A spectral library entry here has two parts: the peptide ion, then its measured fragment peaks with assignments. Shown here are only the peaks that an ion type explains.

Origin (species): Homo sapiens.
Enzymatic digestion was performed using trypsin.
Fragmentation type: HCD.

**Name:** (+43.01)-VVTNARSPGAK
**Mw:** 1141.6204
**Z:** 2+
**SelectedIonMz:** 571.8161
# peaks
84.0813	56% <immonium K-NH3>
87.0559	3% <immonium N>
101.0712	10% <GA-CO internal>
101.1077	2% <immonium K>
115.0868	70% <a1>
127.0869	3% <PG-CO internal>
129.0660	2% <GA internal>
129.1023	66% <y1-H2O>
130.0863	30% <y1-NH3>
143.0815	100% <b1>
147.1129	43% <y1>
155.0813	4% <PG internal>
201.1236	10% <y2-NH3>
216.0984	3% <TN internal>
218.1507	12% <y2>
226.1181	3% <PGA internal>
242.1498	43% <b2>
343.1972	11% <b3>
372.2240	16% <y4>
400.7204	3% <y8++>
442.2400	9% <y9-H2O++>
451.2463	46% <y9++>
459.2576	6% <y5>
492.2708	3% <y10-NH3++>
500.7803	51% <y10++>
562.8156	6% <prec-H2O++>
563.3035	31% <prec-NH3++>
615.3615	5% <y6>
684.3732	4% <b6>
686.3993	22% <y7>
771.4072	17% <b7>
783.4106	10% <y8-NH3>
800.4383	42% <y8>
883.4736	6% <y9-H2O>
884.4552	14% <y9-NH3>
901.4854	82% <y9>
925.4811	14% <b9>
968.5262	4% <a10>
996.5149	16% <b10>
1000.5455	24% <y10>
Probability correct: 99%

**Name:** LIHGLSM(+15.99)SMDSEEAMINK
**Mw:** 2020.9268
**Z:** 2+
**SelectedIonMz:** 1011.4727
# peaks
104.0532	9% <immonium M>
110.0719	60% <immonium H>
129.1026	50% <y1-H2O>
130.0863	10% <y1-NH3>
147.1132	23% <y1>
195.0880	20% <HG internal>
199.1804	10% <a2>
243.1450	7% <y2-H2O>
244.1298	22% <y2-NH3>
261.1562	95% <y2>
308.1725	20% <IHG internal>
346.2255	16% <b3-H2O>
357.2128	7% <y3-NH3>
364.2348	89% <b3>
374.2403	45% <y3>
395.2036	6% <HGLS internal>
421.2567	43% <b4>
505.2809	29% <y4>
506.3454	16% <a5>
534.3403	37% <b5>
576.3158	24% <y5>
621.3743	14% <b6>
705.3586	13% <y6>
723.8154	16% <b13++>
750.3289	9% <b14-H2O++>
759.3352	22% <b14++>
768.4053	7% <b7>
834.3996	8% <y7>
866.3884	50% <y16-CH4SO++>
889.3804	9% <y16-H2O++>
889.8783	12% <y16-NH3++>
898.3879	100% <y16++>
921.4345	24% <y8>
954.9387	8% <y17++>
979.4697	52% <prec-CH4SO++>
1002.4637	19% <prec-H2O++>
1036.4617	14% <y9>
1101.5040	20% <b10>
1167.5063	8% <y10>
1254.5310	17% <y11>
1317.5752	9% <b12>
1337.5635	9% <y12-CH4SO>
1401.5679	7% <y12>
1424.6064	20% <y13-CH4SO>
1446.6252	17% <b13>
1453.6545	10% <b14-CH4SO>
1488.6040	23% <y13>
1517.6614	16% <b14>
1584.6970	10% <b15-CH4SO>
1594.7090	21% <y15-CH4SO>
1601.6804	7% <y14>
1648.7059	22% <b15>
1658.7133	32% <y15>
1761.7739	9% <b16>
Probability correct: 99%

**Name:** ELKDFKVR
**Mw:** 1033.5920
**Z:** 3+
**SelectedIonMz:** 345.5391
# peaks
112.0877	1% <immonium R-NH3>
120.0816	68% <immonium F>
157.1096	2% <y1-H2O>
158.0931	4% <y1-NH3>
175.1197	34% <y1>
193.1325	8% <y3-NH3++>
201.6460	4% <y3++>
215.1401	7% <a2>
225.1242	2% <b2-H2O>
242.1877	1% <LK internal>
244.1301	7% <KD internal>
256.1768	2% <y2-H2O>
257.1615	6% <y2-NH3>
266.6668	4% <y4-NH3++>
274.1884	100% <y2>
275.1794	43% <y4++>
332.6937	2% <y5++>
353.2182	3% <b3-H2O>
357.2158	2% <LKD internal>
371.2307	1% <b3>
385.2577	6% <y3-NH3>
388.2296	1% <y6-NH3++>
391.1989	2% <KDF internal>
396.7401	3% <y6++>
402.2841	69% <y3>
468.2476	56% <b4-H2O>
486.2578	5% <b4>
532.3288	1% <y4-NH3>
549.3535	6% <y4>
615.3212	2% <b5-H2O>
664.3829	7% <y5>
Probability correct: 99%

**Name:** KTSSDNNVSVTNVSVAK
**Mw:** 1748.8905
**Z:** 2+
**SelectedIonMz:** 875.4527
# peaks
129.1030	34% <y1-H2O>
147.1133	17% <y1>
218.1503	53% <y2>
404.2509	53% <y4>
519.2393	35% <b5>
617.3638	11% <y6>
718.4175	55% <y7>
817.4799	18% <y8>
846.3960	41% <b8>
866.9263	27% <prec-NH3++>
904.5133	100% <y9>
933.4274	15% <b9>
1003.5770	19% <y10>
1032.4824	28% <b10>
1231.6747	31% <y12>
1346.6833	16% <y13>
1433.6838	13% <b14>
1520.7389	40% <y15>
Probability correct: 99%